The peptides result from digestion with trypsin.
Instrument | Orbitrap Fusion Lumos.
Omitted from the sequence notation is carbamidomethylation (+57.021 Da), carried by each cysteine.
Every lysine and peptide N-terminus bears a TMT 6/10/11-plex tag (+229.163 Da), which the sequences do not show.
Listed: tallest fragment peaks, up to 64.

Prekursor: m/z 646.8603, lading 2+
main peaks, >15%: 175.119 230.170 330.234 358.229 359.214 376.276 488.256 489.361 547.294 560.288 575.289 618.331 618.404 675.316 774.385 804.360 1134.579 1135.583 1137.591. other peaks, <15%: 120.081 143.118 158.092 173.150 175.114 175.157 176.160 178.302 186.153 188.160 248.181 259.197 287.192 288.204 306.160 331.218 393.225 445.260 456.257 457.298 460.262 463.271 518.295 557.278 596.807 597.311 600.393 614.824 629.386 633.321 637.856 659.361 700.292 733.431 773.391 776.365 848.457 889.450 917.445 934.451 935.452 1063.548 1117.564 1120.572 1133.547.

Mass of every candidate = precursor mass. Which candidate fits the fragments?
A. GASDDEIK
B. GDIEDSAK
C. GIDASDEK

A, GASDDEIK. Per candidate, the matched b and y ions number 12 for A, 3 for B and 3 for C.

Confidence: confident
Assigned peaks: y1 at 376.276, y2 at 489.361, y3 at 618.404, y4 at 733.431, y5 at 848.457, b1 at 287.192, b2 at 358.229, b3 at 445.260, b4 at 560.288, b5 at 675.316, b6 at 804.360, b7 at 917.445, y3-H2O at 600.393, a1 at 259.197, a2 at 330.234, a6 at 776.365, a7 at 889.450, parent-H2O++ at 637.856, cleaved tag at 230.170
Probably co-isolated: QVSDDLTER (2+), giving y1 at 175.119, b2 at 457.298, y4 at 518.295, y5 at 633.321, b4 at 659.361, b5 at 774.385, y8 at 934.451, b8 at 1117.564